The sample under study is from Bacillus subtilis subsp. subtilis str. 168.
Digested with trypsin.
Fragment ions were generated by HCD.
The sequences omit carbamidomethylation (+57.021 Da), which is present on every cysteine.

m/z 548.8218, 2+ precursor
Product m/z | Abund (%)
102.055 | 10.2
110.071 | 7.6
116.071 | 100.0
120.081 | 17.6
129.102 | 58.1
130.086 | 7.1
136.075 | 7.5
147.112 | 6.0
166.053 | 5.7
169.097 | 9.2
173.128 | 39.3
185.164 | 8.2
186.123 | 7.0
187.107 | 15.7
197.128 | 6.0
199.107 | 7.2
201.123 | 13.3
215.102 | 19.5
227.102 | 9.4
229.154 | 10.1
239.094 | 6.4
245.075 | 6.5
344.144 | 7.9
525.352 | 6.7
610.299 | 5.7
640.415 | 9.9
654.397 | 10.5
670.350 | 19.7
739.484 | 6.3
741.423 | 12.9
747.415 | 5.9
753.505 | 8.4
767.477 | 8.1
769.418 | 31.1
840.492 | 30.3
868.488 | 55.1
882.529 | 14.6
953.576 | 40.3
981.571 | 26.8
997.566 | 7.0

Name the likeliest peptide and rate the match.
VDELGRVVIP (0.99)

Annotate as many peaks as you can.
116.07,y1+
229.15,y2+
640.42,y6+
997.57,y9+
215.10,b2+
344.14,b3+
670.35,b6+
769.42,b7+
868.49,b8+
981.57,b9+
187.11,a2+
741.42,a7+
840.49,a8+
953.58,a9+
245.08,internal DE
102.06,imm E

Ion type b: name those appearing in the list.
b2, b3, b6, b7, b8 and b9.

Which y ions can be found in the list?
y1, y2, y6 and y9.